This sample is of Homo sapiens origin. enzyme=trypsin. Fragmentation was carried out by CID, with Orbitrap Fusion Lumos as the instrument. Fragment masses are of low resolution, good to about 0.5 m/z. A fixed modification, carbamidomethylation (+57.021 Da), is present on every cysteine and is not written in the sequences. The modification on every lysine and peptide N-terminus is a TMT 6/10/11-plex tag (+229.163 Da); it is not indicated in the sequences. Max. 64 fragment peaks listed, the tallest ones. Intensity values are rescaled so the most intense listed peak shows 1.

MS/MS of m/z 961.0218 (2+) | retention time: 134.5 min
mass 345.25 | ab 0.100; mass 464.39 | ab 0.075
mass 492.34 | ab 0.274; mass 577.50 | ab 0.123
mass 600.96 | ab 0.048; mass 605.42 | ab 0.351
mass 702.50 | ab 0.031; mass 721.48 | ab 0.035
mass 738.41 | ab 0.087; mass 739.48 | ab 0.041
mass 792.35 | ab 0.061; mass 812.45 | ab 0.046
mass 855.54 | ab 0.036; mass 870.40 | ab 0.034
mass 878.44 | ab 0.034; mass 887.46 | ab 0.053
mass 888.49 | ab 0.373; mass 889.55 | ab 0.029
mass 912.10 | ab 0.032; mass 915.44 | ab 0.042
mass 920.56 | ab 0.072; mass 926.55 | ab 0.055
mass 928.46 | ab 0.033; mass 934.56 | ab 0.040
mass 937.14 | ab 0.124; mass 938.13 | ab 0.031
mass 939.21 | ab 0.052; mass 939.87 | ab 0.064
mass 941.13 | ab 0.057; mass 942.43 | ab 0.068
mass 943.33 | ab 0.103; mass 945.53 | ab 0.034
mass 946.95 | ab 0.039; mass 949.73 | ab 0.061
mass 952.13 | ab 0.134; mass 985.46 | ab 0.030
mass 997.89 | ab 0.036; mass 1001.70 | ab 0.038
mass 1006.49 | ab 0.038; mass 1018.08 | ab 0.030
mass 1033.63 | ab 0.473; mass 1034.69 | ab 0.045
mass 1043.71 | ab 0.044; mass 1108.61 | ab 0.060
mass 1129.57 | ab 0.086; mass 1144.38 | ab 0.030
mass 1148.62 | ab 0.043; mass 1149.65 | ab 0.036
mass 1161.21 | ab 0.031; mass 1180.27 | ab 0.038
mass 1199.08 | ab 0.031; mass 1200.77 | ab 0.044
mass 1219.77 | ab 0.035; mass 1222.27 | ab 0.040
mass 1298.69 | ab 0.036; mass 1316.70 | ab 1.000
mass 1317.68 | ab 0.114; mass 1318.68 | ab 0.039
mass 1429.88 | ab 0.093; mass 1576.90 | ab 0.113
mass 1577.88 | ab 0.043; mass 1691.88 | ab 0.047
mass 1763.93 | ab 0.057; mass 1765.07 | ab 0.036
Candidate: DFLPADIQAQFAISR
Reliability: near certain, 99%
Share of listed intensity explained: 67%
Backbone bonds with an ion: 9 of 14
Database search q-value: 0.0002
From protein: Sorting nexin-8 (SNX8, Q9Y5X2)
Residues: 208-222
Species: Homo sapiens
Measured neutral mass: 1920.029 Da
Ion assignments:
y6: 721.48
y8: 920.56
y9: 1033.63
y10: 1148.62
y11: 1219.77
y12: 1316.70
y13: 1429.88
y14: 1576.90
b1: 345.25
b2: 492.34
b3: 605.42
b4: 702.50
b6: 888.49
b7: 1001.70
b8: 1129.57
b9: 1200.77
y12-18: 1298.69
a2: 464.39
a3: 577.50
parent-18(2+): 952.13
b6 13C: 889.55
y9 13C: 1034.69
y10 13C: 1149.65
y12 13C: 1317.68
y14 13C: 1577.88